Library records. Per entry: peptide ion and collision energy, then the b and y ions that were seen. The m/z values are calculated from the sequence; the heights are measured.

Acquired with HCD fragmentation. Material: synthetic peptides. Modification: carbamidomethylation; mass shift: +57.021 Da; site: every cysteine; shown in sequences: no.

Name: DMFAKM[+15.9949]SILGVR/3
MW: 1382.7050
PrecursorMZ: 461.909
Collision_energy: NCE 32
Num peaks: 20
175.1190 177 y1
222.6501 32 y4++
247.0747 199 b2
274.1874 29 y2
331.2088 505 y3
370.6589 6 b6++
394.1431 60 b3
444.2929 999 y4
460.2733 162 y8++
465.1802 38 b4
495.7919 141 y9++
557.3770 89 y5
569.3260 227 y10++
593.2752 18 b5
644.4090 245 y6
740.3106 25 b6
791.4444 177 y7
827.3427 102 b7
919.5394 34 y8
940.4267 10 b8

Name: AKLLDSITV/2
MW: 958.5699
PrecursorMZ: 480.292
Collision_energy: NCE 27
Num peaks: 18
118.0863 430 y1
200.1394 121 b2
219.1339 999 y2
313.2234 55 b3
314.6869 14 b6++
332.2180 16 y3
371.2289 16 b7++
419.2500 16 y4
421.7527 188 b8++
426.3075 124 b4
534.2770 14 y5
541.3344 151 b5
628.3665 236 b6
647.3610 6 y6
741.4505 556 b7
760.4451 9 y7
842.4982 341 b8
888.5400 5 y8

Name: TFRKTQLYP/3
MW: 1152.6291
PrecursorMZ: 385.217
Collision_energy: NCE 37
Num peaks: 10
116.0706 999 y1
203.1159 9 b3++
249.1234 38 b2
279.1339 10 y2
317.6872 16 b5++
381.7165 36 b6++
405.2245 107 b3
533.3195 53 b4
634.3671 16 b5
762.4257 96 b6

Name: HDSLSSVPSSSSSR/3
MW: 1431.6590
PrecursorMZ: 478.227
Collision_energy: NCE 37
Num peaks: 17
175.1190 97 y1
227.1082 12 b4++
253.0931 389 b2
262.1510 23 y2
305.6432 3 y6++
340.1252 218 b3
349.1830 47 y3
354.1696 285 y7++
436.2150 124 y4
453.2092 180 b4
523.2471 458 y5
540.2413 82 b5
610.2791 969 y6
627.2733 187 b6
648.3073 6 y13++
707.3318 999 y7
726.3417 35 b7

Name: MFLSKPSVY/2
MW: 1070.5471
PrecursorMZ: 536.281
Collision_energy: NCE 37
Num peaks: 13
182.0812 351 y1
279.1162 485 b2
281.1496 208 y2
368.1816 35 y3
392.2002 81 b3
465.2344 999 y4
479.2323 29 b4
593.3293 235 y5
680.3614 302 y6
791.4120 16 b7
793.4454 266 y7
890.4804 11 b8
940.5139 102 y8